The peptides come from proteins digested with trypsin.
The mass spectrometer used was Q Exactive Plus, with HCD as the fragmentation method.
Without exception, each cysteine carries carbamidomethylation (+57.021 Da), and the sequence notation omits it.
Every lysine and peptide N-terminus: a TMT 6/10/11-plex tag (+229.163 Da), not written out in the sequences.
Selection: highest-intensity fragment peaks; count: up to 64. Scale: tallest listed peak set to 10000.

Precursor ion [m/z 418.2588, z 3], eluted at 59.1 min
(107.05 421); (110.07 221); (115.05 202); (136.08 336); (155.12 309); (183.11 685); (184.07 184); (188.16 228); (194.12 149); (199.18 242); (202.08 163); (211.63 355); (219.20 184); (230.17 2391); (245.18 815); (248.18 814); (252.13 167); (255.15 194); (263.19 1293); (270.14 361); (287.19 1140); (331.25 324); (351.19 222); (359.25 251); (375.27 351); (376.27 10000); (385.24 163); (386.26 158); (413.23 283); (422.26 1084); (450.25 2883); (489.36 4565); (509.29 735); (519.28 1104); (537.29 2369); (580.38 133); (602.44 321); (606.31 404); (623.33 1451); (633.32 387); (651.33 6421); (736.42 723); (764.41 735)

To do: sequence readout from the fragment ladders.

Neutral precursor mass: 1251.755 Da, from m/z 418.2588 at charge 3+.

y series, reading in from the C-terminus, initial value water plus a proton (19.018):
y1 376.27: +357.25 = K(+229.16)
y2 489.36: +113.09 = L/I
y3 602.44: +113.08 = L/I
MH+ minus the last y ion: 650.32 = residues left unassigned

Series: b; read from: N-terminus; start: a proton (1.007):
b1 287.19: +286.18 = G with the terminal +229.16
b2 450.25: +163.06 = Y
b3 537.29: +87.04 = S
b4 651.33: +114.04 = N
b5 764.41: +113.08 = L/I
From the final b ion to the whole peptide (MH+ minus water): 470.34 = a gap that may be K(+229.16) + L/I (this step gives no order)

Match: GYSNLLK, calculated mass 1251.759 Da. Caveat: nothing in these steps tells L from I.

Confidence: 98%
Labelled peaks:
* 376.27 = y_1 +K
* 489.36 = y_2 +L
* 245.18 = y_2++
* 602.44 = y_3 +L
* 287.19 = b_1 +G
* 450.25 = b_2 +Y
* 537.29 = b_3 +S
* 651.33 = b_4 +N
* 764.41 = b_5 +L
* 359.25 = y_1-NH3
* 519.28 = b_3-H2O
* 633.32 = b_4-H2O
* 422.26 = a_2
* 509.29 = a_3
* 623.33 = a_4
* 736.42 = a_5
* 184.07 = internal SN-H2O
* 202.08 = internal SN
* 136.08 = Imm-Y
* 230.17 = whole tag